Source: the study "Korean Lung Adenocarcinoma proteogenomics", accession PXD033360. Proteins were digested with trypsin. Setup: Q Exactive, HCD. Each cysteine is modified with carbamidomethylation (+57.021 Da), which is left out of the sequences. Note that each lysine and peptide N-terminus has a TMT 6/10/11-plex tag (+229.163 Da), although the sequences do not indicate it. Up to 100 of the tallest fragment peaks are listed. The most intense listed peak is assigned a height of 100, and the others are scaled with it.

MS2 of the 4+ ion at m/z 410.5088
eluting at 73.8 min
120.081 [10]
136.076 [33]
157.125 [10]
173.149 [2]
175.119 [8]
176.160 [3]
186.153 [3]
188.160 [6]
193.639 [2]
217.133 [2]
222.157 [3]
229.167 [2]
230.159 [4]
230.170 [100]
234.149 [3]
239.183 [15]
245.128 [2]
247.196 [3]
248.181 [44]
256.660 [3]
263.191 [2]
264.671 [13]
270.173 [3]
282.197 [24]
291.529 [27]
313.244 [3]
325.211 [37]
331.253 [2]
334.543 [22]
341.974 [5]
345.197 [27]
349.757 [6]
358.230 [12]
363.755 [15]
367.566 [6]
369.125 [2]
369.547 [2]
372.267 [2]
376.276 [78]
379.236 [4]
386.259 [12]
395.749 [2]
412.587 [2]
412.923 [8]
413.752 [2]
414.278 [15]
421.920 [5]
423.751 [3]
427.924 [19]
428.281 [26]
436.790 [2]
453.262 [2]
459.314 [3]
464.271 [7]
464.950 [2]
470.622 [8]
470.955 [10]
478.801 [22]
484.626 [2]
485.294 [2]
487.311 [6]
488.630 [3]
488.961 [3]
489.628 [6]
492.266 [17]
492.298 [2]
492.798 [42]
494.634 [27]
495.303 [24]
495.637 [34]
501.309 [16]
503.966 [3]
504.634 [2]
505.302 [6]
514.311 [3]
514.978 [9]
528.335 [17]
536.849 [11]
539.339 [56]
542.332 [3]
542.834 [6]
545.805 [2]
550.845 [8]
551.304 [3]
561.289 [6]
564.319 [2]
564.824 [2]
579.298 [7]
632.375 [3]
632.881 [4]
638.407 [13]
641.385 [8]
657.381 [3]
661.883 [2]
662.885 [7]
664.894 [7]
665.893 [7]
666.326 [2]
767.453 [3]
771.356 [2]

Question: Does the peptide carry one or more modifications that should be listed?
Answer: None to report.

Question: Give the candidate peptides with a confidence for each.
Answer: RKEEVYK, confident

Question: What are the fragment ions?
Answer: y1 (376.276); y2 (539.339); y2^2+ (270.173); y3 (638.407); y4 (767.453); b1^2+ (193.639); b2^2+ (372.267); b3^2+ (436.790); b3^3+ (291.529); b4^2+ (501.309); b4^3+ (334.543); b5^2+ (550.845); b5^3+ (367.566); b6^2+ (632.375); b6^3+ (421.920); b2-17^2+ (363.755); b3-17^2+ (428.281); b4-17^2+ (492.798); b5-17^2+ (542.332); Y immonium (136.076); intact tag (230.170); b6^2+ 13C (632.881)

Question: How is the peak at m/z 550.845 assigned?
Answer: At m/z 550.845: b5^2+, corresponding to the first 5 residues (RKEEV), charge 2+.